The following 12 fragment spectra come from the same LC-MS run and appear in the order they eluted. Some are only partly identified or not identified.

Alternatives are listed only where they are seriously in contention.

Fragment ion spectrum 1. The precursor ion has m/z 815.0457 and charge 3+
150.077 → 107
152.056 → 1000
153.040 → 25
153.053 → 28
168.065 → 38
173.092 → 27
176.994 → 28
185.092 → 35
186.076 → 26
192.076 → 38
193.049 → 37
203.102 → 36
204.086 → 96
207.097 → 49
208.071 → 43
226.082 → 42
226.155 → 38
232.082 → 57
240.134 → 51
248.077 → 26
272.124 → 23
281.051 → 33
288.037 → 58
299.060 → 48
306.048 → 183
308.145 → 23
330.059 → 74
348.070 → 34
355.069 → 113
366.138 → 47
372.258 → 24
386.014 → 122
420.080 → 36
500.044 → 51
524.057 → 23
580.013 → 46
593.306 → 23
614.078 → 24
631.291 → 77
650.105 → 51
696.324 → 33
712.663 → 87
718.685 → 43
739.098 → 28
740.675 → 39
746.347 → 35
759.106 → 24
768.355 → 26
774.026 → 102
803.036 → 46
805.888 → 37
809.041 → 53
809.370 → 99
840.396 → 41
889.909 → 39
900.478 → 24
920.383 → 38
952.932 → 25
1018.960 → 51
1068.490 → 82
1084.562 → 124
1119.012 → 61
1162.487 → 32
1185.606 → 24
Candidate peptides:
  EKPKEVAENQQNQSSDPEEEK | high
Calculated mass: 2442.1147 Da
Share of listed intensity explained: 11%
Precursor neutral mass: 2442.115 Da
Interpreted peaks: 203.102 -> y3++, 240.134 -> b2-H2O, 631.291 -> y5, 805.888 -> b14++, 809.041 -> precursor-H2O+++, 809.370 -> precursor-NH3+++, 840.396 -> b15-H2O++, 920.383 -> y8, 1162.487 -> y10

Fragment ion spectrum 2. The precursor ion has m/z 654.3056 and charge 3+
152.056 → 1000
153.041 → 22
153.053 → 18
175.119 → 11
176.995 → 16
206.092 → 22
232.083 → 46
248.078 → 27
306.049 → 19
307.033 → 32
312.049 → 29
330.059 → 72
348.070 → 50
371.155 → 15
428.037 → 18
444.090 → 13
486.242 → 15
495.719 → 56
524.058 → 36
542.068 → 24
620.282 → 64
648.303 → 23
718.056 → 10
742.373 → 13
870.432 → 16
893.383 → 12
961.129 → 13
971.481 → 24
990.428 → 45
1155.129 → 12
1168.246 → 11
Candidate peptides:
  KANTPETQTPGTDPSTC[Carbamidomethyl]R | high
Calculated mass: 1959.8956 Da
Share of listed intensity explained: 16%
Precursor neutral mass: 1959.895 Da
Interpreted peaks: 175.119 -> y1, 486.242 -> b9++, 495.719 -> y9++, 620.282 -> y5, 648.303 -> precursor-H2O+++, 742.373 -> b7, 870.432 -> b8, 893.383 -> y8, 971.481 -> b9, 990.428 -> y9

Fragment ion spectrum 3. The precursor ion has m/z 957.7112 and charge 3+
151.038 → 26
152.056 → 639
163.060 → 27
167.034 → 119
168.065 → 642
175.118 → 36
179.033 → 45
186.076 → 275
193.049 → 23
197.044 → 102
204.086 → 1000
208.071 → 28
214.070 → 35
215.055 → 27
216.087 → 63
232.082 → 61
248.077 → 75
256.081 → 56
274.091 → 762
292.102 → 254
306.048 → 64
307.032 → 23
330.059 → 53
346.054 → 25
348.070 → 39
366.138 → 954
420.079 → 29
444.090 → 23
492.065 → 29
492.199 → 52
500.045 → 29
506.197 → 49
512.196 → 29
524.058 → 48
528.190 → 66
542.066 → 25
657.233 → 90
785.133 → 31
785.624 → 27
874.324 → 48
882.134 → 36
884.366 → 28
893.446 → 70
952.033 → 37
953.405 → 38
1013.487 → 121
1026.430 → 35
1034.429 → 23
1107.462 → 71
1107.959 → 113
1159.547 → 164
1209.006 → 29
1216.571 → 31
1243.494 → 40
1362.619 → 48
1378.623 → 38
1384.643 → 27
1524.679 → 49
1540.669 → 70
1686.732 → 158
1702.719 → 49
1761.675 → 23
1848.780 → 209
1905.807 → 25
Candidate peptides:
  RC[Carbamidomethyl]EC[Carbamidomethyl]GPGGHVTC[Carbamidomethyl]QEGAAC[Carbamidomethyl]GPHEEC[Carbamidomethyl]R | high
Calculated mass: 2870.1160 Da
Share of listed intensity explained: 3%
Precursor neutral mass: 2870.112 Da
Interpreted peaks: 175.118 -> y1, 506.197 -> b9++, 874.324 -> b8, 884.366 -> y7, 952.033 -> precursor-NH3+++, 1243.494 -> y11, 1761.675 -> y15

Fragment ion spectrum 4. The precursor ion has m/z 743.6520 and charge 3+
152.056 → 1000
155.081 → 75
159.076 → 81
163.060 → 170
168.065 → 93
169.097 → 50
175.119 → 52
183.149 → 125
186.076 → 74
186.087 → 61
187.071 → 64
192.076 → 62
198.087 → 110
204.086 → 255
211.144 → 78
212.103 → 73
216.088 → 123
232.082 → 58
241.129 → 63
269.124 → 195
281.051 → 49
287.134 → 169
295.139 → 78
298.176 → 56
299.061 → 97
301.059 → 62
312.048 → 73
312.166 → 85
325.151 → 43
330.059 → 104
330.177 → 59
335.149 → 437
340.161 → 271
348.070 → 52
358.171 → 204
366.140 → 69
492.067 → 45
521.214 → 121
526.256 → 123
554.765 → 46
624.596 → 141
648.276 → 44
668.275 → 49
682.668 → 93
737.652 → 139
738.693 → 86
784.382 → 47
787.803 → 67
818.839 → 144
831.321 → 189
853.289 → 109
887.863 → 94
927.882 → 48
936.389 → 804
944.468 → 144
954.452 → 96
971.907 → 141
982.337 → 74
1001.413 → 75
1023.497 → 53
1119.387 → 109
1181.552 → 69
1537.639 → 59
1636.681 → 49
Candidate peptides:
  AGGTAPLSAQQQHEC[Carbamidomethyl]GDADC[Carbamidomethyl]R | very high
Calculated mass: 2227.9335 Da
Share of listed intensity explained: 47%
Precursor neutral mass: 2227.934 Da
Interpreted peaks: 159.076 -> internal-GT, 169.097 -> internal-AP, 175.119 -> y1, 183.149 -> internal-PL-CO, 186.087 -> b3, 187.071 -> internal-DA, 211.144 -> internal-PL, 269.124 -> b4-H2O, 287.134 -> b4, 298.176 -> internal-PLS, 330.177 -> a5, 335.149 -> y2, 340.161 -> b5-H2O, 358.171 -> b5, 521.214 -> y4, 737.652 -> precursor-H2O+++, 787.803 -> y13++, 831.321 -> y14++, 853.289 -> y7, 887.863 -> y15++, 927.882 -> y16-NH3++, 936.389 -> y16++, 971.907 -> y17++, 982.337 -> y8, 1119.387 -> y9

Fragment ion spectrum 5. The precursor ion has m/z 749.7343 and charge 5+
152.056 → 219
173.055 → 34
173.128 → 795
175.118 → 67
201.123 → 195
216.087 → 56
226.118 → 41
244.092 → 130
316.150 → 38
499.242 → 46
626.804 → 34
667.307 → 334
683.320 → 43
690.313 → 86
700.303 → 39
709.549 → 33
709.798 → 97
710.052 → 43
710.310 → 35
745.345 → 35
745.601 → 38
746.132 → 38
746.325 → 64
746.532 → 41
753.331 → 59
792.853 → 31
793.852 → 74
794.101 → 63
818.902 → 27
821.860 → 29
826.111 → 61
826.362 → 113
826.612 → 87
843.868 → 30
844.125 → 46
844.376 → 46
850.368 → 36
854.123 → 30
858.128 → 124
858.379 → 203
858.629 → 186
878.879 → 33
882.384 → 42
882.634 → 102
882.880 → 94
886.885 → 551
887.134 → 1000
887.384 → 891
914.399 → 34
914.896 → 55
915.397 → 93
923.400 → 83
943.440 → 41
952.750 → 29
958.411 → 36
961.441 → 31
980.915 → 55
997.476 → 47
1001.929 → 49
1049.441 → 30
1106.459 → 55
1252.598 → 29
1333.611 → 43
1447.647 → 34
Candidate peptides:
  SLDGAEFSRPASVSENHDAGPDGDKRDEDGESGGQR | high
Calculated mass: 3743.6280 Da
Share of listed intensity explained: 33%
Precursor neutral mass: 3743.635 Da
Interpreted peaks: 173.128 -> a2, 175.118 -> y1, 201.123 -> b2, 226.118 -> internal-AGP, 244.092 -> internal-DGA, 316.150 -> b3, 667.307 -> y12++, 690.313 -> y7, 746.132 -> precursor-H2O^5, 746.325 -> precursor-NH3^5, 746.532 -> precursor-NH3^5 13C, 753.331 -> y14++, 850.368 -> y16-H2O++, 878.879 -> y17-H2O++, 914.399 -> y18-H2O++, 914.896 -> y18-H2O++ 13C, 915.397 -> y18-H2O++ 13C2, 923.400 -> y18++, 980.915 -> y19++, 1049.441 -> y20++, 1106.459 -> y21++, 1333.611 -> y12

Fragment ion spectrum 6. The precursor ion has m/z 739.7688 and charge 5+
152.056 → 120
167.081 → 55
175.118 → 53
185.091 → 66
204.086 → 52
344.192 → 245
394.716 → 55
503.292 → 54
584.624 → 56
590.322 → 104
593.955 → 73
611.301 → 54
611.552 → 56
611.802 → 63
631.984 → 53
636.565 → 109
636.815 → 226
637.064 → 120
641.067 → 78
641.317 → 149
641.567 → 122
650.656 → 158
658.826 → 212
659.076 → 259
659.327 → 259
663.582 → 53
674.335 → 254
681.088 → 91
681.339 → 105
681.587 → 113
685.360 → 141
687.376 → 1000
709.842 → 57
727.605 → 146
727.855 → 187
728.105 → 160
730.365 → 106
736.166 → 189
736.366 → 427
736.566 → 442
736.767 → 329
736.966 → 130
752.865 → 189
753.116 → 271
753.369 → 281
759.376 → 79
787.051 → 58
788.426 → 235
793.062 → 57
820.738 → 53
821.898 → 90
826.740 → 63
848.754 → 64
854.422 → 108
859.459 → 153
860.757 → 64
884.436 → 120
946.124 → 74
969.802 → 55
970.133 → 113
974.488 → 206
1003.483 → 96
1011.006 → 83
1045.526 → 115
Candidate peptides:
  RNVLSDSRPAM[Oxidation]APGSSHLGAPASTTTAADATPSGSLAR | high
Calculated mass: 3693.8129 Da
Share of listed intensity explained: 56%
Precursor neutral mass: 3693.808 Da
Interpreted peaks: 167.081 -> internal-PS-H2O, 175.118 -> y1, 185.091 -> internal-PS, 344.192 -> y7++, 394.716 -> y8++, 503.292 -> y5, 590.322 -> y6, 593.955 -> b17+++, 650.656 -> b19+++, 674.335 -> b20+++, 685.360 -> b6, 687.376 -> y7, 730.365 -> b22+++, 736.166 -> precursor-H2O^5, 736.366 -> precursor-NH3^5, 736.566 -> precursor-NH3^5 13C, 736.767 -> precursor-NH3^5 13C2, 736.966 -> precursor-NH3^5 13C3, 759.376 -> b23+++, 788.426 -> y8, 793.062 -> b24+++, 821.898 -> b16++, 826.740 -> b25+++, 859.459 -> y9, 946.124 -> b29+++, 969.802 -> b30+++, 970.133 -> b30+++ 13C, 974.488 -> y10, 1003.483 -> b31+++, 1011.006 -> b20++, 1045.526 -> y11

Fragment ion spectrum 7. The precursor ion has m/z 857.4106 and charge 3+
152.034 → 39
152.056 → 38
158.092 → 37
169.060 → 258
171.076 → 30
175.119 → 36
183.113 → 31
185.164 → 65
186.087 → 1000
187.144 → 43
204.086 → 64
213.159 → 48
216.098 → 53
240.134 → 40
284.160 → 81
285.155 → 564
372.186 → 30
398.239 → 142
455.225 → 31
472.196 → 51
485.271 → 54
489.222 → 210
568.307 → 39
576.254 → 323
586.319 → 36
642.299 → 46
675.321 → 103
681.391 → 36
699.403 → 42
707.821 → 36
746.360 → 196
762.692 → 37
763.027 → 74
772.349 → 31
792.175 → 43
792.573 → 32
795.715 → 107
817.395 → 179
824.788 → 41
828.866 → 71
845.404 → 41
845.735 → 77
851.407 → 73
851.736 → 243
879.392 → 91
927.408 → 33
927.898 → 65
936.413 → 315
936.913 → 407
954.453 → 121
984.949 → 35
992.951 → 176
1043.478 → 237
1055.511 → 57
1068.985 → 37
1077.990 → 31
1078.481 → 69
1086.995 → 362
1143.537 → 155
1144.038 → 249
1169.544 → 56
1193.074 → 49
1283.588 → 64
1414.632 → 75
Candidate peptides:
  GQVLSTINTNQMNNTHAAVSPC[Carbamidomethyl]GR | very high
Calculated mass: 2569.2126 Da
Share of listed intensity explained: 91%
Precursor neutral mass: 2569.210 Da
Interpreted peaks: 158.092 -> a2, 169.060 -> b2-NH3, 175.119 -> y1, 185.164 -> internal-VL-CO, 186.087 -> b2, 213.159 -> internal-VL, 216.098 -> internal-NT, 284.160 -> internal-VSP, 285.155 -> b3, 398.239 -> b4, 472.196 -> y4-NH3, 485.271 -> b5, 489.222 -> y4, 568.307 -> b6-H2O, 576.254 -> y5, 586.319 -> b6, 642.299 -> y12++, 675.321 -> y6, 681.391 -> b7-H2O, 699.403 -> b7, 707.821 -> y13++, 746.360 -> y7, 762.692 -> y21+++, 763.027 -> y21+++ 13C, 795.715 -> y22+++, 817.395 -> y8, 828.866 -> y15++, 851.407 -> precursor-H2O+++, 851.736 -> precursor-NH3+++, 879.392 -> y16++, 927.408 -> y17-H2O++, 927.898 -> y17-NH3++, 936.413 -> y17++, 936.913 -> y17++ 13C, 954.453 -> y9, 992.951 -> y18++, 1043.478 -> y19++, 1055.511 -> y10, 1077.990 -> y20-H2O++, 1078.481 -> y20-NH3++, 1086.995 -> y20++, 1143.537 -> y21++, 1144.038 -> y21++ 13C, 1169.544 -> y11, 1193.074 -> y22++, 1283.588 -> y12, 1414.632 -> y13

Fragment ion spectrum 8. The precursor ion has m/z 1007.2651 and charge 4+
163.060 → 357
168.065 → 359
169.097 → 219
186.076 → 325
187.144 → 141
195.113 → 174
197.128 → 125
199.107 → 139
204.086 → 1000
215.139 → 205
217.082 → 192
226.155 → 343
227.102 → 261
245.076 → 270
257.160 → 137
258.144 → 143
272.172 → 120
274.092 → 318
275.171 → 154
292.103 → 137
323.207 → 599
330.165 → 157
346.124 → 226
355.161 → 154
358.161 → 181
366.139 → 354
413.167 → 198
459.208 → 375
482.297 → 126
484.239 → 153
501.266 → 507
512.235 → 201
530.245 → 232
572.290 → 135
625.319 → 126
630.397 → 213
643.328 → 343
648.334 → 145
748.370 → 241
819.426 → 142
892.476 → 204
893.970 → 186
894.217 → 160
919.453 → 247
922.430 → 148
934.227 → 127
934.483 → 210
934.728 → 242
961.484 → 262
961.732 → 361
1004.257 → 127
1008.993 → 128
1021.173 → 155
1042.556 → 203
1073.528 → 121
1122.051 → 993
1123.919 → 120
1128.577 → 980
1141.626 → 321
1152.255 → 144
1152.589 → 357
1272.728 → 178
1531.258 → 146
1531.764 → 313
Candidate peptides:
  LTDELAPPKPPLPEGEVPPPRPPPPEEKDEEFPEQK | high
Calculated mass: 4025.0310 Da
Share of listed intensity explained: 54%
Precursor neutral mass: 4025.031 Da
Interpreted peaks: 187.144 -> a2, 197.128 -> b2-H2O, 215.139 -> b2, 257.160 -> y2-H2O, 258.144 -> y2-NH3, 275.171 -> y2, 323.207 -> internal-PPK, 330.165 -> b3, 346.124 -> internal-TDE, 355.161 -> internal-PEQ, 358.161 -> internal-DEL, 413.167 -> internal-PEGE, 459.208 -> b4, 484.239 -> y4-NH3, 501.266 -> y4, 512.235 -> internal-PEGEV, 572.290 -> b5, 625.319 -> b6-H2O, 630.397 -> internal-PPKPPL, 643.328 -> b6, 648.334 -> y5, 748.370 -> y19+++, 819.426 -> b8-H2O, 892.476 -> b17++, 1021.173 -> y27+++, 1073.528 -> y18++, 1122.051 -> y19++, 1128.577 -> y30+++, 1141.626 -> b11-H2O, 1152.255 -> y31+++, 1152.589 -> y31+++ 13C, 1272.728 -> b12, 1531.258 -> y27++, 1531.764 -> y27++ 13C

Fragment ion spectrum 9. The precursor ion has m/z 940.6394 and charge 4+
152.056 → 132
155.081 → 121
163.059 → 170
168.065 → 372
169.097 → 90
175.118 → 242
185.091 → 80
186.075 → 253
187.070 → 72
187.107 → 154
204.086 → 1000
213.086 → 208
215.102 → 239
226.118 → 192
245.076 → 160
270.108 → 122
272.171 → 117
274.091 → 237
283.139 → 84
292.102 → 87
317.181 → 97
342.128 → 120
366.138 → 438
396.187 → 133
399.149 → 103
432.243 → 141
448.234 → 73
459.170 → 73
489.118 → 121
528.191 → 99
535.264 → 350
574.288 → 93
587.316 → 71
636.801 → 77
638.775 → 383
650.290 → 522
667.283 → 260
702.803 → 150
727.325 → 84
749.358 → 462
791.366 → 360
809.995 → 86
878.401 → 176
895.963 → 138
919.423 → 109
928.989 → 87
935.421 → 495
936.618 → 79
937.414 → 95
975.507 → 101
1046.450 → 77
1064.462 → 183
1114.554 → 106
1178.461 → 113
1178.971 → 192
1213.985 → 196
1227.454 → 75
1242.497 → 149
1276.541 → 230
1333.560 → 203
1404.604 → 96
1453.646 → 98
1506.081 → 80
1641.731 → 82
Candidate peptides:
  VDVDEYDENKFVDEEDGGDGQAGPDEGEVDSC[Carbamidomethyl]LR | high
Calculated mass: 3758.5286 Da
Share of listed intensity explained: 57%
Precursor neutral mass: 3758.528 Da
Interpreted peaks: 155.081 -> internal-GP, 175.118 -> y1, 185.091 -> internal-PD-CO, 187.070 -> internal-EG, 187.107 -> a2, 213.086 -> internal-PD, 215.102 -> b2, 226.118 -> internal-AGP, 245.076 -> internal-DE, 270.108 -> internal-GPD, 342.128 -> internal-PDE, 399.149 -> internal-GPDE, 448.234 -> y3, 459.170 -> internal-DVDE, 528.191 -> internal-PDEGE, 535.264 -> y4, 638.775 -> y11++, 650.290 -> y5, 667.283 -> y12++, 702.803 -> y13++, 727.325 -> b12++, 749.358 -> y6, 878.401 -> y7, 935.421 -> y8, 1046.450 -> y9-H2O, 1064.462 -> y9, 1178.461 -> b21++, 1178.971 -> b21++ 13C, 1213.985 -> b22++, 1242.497 -> b23++, 1276.541 -> y11, 1333.560 -> y12, 1404.604 -> y13, 1453.646 -> b12, 1506.081 -> b28++

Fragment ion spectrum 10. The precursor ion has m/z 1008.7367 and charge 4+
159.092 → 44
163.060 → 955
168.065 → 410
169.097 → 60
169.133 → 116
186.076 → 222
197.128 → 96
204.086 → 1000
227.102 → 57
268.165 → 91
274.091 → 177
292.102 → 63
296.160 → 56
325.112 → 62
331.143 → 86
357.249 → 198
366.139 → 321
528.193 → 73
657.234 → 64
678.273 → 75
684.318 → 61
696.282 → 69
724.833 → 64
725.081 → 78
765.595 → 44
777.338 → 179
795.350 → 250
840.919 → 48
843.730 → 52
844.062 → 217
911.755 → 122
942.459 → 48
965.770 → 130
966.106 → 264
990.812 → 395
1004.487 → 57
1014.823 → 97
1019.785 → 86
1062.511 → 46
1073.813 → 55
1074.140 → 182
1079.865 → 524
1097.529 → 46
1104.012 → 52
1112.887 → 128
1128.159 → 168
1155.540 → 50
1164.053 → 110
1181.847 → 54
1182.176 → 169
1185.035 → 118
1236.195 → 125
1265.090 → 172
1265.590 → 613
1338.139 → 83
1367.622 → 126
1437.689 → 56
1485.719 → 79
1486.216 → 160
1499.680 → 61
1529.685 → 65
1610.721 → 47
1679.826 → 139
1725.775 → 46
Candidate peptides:
  GSESATYVPVAPPTPAWQPEIKPEPAWHDQDETSSVK | low
Precursor neutral mass: 4030.918 Da
Interpreted peaks: 159.092 -> immonium W, 268.165 -> internal-PVA, 296.160 -> internal-PPT, 678.273 -> b7-H2O, 696.282 -> b7, 777.338 -> b8-H2O, 795.350 -> b8, 990.812 -> y26+++, 1004.487 -> precursor-NH3++++, 1062.511 -> b11, 1079.865 -> y29+++, 1112.887 -> y30+++, 1338.139 -> y23++, 1485.719 -> y26++, 1486.216 -> y26++ 13C, 1499.680 -> y13, 1725.775 -> y15

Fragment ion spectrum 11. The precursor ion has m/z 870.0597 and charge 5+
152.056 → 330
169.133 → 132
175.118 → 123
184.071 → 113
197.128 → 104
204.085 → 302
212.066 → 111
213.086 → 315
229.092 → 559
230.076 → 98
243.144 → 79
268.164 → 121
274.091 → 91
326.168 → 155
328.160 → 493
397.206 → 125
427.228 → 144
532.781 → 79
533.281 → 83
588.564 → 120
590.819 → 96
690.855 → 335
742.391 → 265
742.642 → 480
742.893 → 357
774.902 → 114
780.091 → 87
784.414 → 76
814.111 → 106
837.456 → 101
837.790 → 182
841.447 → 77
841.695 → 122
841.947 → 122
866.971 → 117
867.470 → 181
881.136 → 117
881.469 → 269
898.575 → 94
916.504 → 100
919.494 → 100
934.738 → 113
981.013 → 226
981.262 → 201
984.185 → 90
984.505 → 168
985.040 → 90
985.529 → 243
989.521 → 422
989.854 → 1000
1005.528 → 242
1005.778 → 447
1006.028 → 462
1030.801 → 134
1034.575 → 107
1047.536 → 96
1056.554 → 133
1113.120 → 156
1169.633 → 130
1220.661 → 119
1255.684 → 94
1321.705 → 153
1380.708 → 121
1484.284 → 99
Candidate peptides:
  NNVVSVNKEPVAEPDIMATNGVVHVITNVLQPPANRPQER | high
Calculated mass: 4345.2601 Da
Share of listed intensity explained: 48%
Precursor neutral mass: 4345.262 Da
Interpreted peaks: 175.118 -> y1, 212.066 -> b2-NH3, 229.092 -> b2, 268.164 -> internal-PVA, 326.168 -> internal-EPV, 328.160 -> b3, 397.206 -> internal-EPVA, 427.228 -> b4, 532.781 -> y9++, 533.281 -> y9++ 13C, 590.819 -> b11++, 690.855 -> b13++, 780.091 -> y21+++, 837.456 -> y23+++, 837.790 -> y23+++ 13C, 866.971 -> y15++, 867.470 -> y15++ 13C, 881.136 -> y24+++, 881.469 -> y24+++ 13C, 916.504 -> y16++, 984.505 -> b9, 985.040 -> y17++, 989.521 -> y27+++, 989.854 -> y27+++ 13C, 1034.575 -> y18++, 1047.536 -> y9-NH3, 1169.633 -> y21++, 1255.684 -> y23++, 1380.708 -> b13

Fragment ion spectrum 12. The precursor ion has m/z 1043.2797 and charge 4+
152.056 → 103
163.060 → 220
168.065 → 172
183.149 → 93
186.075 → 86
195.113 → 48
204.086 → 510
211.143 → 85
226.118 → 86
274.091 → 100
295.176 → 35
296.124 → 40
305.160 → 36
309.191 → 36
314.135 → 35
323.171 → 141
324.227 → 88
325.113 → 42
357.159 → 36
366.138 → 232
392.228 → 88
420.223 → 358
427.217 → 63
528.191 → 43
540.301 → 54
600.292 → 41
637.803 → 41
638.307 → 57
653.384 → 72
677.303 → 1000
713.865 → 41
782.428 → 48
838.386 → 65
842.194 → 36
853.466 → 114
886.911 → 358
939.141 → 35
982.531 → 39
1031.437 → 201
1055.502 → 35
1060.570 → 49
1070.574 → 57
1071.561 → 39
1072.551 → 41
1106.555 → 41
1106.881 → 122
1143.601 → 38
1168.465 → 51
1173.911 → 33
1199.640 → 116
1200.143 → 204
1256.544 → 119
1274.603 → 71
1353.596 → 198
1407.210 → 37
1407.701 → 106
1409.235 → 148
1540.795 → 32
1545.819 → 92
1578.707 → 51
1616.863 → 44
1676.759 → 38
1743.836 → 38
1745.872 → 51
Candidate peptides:
  DTPILLEAPTGLAEGSSLHTPLALPPPQPPQPSC[Carbamidomethyl]SPC[Carbamidomethyl]APR | high
Calculated mass: 4169.0926 Da
Share of listed intensity explained: 58%
Precursor neutral mass: 4169.090 Da
Interpreted peaks: 183.149 -> internal-PI-CO, 195.113 -> internal-PP, 211.143 -> internal-PI, 226.118 -> internal-PQ, 296.124 -> b3-H2O, 314.135 -> b3, 323.171 -> internal-PPQ, 324.227 -> internal-PIL, 420.223 -> internal-PPPQ, 427.217 -> b4, 540.301 -> b5, 600.292 -> y5, 653.384 -> b6, 677.303 -> y12++, 782.428 -> b7, 838.386 -> y15++, 853.466 -> b8, 886.911 -> y16++, 1031.437 -> y9, 1106.555 -> y32+++, 1106.881 -> y32+++ 13C, 1199.640 -> b24++, 1200.143 -> b24++ 13C, 1256.544 -> y11, 1353.596 -> y12, 1409.235 -> b28++, 1578.707 -> y14

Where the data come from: Digestion enzyme: trypsin. Fragmentation technique: HCD.